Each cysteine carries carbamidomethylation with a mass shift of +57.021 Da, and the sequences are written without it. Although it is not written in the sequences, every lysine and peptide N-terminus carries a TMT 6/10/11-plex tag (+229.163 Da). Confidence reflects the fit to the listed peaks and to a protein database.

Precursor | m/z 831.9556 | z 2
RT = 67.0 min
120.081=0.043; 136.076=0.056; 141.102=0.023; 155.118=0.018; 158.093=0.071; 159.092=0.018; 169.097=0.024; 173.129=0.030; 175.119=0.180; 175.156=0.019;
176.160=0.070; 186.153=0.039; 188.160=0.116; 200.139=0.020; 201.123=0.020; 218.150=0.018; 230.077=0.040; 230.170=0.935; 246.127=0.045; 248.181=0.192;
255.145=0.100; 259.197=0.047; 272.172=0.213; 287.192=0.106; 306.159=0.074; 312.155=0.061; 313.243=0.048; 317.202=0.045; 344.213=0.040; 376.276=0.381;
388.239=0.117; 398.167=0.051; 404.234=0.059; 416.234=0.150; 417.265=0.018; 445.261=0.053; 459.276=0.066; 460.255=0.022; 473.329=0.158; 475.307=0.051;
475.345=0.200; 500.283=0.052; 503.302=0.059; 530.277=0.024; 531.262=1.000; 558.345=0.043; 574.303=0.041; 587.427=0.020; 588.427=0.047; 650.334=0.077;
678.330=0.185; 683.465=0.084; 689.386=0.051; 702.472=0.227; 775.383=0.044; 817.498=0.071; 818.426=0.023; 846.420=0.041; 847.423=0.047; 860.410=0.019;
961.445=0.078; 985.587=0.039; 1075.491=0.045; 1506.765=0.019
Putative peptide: GEDFPAN(deam)NIVK
Match confidence: 0.99
Molecular formula: C69[13C]8H121N15[15N]2O23 | Calculated mass: 1661.9030 Da | Share of listed intensity explained: 63% | Backbone bonds with an ion: 10 of 10 | Protein's organism: Mus musculus
Peak assignments:
531.262	b3
230.170	whole tag
376.276	y1
702.472	y4
475.345	y2
678.330	b4
416.234	b2
388.239	a2
287.192	b1
961.445	b7
650.334	a4
817.498	y5
398.167	int PAN(deam)N
588.427	y3
259.197	a1
1075.491	b8
775.383	b5
120.081	imm(F)
846.420	b6
230.077	int N(deam)N
985.587	y7
169.097	int PA
141.102	int PA-CO
818.426	a6

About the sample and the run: The sample was sourced from Mus musculus. Conditions of this sample: material: liver. Digestion enzyme: trypsin. The measurements were made on Q Exactive HF.